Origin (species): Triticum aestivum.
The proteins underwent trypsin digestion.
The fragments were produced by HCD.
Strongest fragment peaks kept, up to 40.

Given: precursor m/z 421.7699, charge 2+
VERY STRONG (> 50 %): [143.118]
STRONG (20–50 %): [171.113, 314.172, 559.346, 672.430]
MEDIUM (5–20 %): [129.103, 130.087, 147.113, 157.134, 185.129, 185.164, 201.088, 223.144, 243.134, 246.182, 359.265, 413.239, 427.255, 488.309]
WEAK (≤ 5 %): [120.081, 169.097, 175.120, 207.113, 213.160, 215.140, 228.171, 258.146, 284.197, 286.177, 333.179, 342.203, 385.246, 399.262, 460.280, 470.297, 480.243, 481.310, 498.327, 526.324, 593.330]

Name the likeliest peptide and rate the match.
AVIAELVK
Match confidence: 99%

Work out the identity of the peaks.
129.103: y1-H2O, 130.087: y1-NH3, 143.118: a2, 147.113: y1, 157.134: int IA-CO, 171.113: b2, 185.129: int IA, 185.164: int VI-CO, 201.088: int AE, 213.160: int VI, 215.140: int EL-CO, 228.171: y2-H2O, 243.134: int EL, 246.182: y2, 284.197: b3, 314.172: int IAE, 342.203: int ELV, 359.265: y3, 413.239: int VIAE, 427.255: int IAEL, 470.297: y4-H2O, 488.309: y4, 559.346: y5, 672.430: y6